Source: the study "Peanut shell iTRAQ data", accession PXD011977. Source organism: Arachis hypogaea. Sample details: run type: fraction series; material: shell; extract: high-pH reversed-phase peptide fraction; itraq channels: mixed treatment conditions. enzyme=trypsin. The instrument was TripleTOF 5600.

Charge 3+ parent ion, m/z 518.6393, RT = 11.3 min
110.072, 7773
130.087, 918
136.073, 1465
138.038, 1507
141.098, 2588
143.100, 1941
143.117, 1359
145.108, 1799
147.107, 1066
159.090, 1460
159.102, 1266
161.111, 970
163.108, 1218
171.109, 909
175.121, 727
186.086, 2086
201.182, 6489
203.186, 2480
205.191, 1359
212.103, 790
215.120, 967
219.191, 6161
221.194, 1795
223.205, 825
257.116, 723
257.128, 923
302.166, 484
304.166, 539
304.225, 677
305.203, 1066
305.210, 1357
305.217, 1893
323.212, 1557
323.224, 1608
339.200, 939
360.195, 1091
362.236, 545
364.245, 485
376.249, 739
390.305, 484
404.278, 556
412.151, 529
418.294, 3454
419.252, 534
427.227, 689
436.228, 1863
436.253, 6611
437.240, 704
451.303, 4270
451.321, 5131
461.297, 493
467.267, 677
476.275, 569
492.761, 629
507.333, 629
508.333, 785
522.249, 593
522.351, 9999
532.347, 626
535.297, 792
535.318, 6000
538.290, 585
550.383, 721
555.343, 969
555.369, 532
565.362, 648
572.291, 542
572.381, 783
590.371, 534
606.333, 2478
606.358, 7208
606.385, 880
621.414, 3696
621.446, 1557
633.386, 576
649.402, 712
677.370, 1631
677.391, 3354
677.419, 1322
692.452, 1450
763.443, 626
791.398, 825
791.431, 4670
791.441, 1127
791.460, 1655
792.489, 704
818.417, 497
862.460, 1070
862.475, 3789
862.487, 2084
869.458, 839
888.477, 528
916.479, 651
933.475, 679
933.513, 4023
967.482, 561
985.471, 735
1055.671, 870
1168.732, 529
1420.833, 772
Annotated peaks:
305.210: tag ion
436.253: b1
451.321: y1
507.333: a2
522.351: y2
535.318: b2
606.358: b3
621.414: y3
649.402: a4
677.391: b4
692.452: y4
763.443: a5
791.441: b5
862.475: b6
916.479: b7-NH3
933.513: b7
Assignment: (+304.21)-MVAANAAVAK(+304.21)
Confidence: confident, 99%
Alternative assignments: n/a
Monoisotopic mass: 1552.9221 Da
Precursor error: -16.7 ppm
Cleavages seen: 9 of 9
Order not fixed by the main ion series: none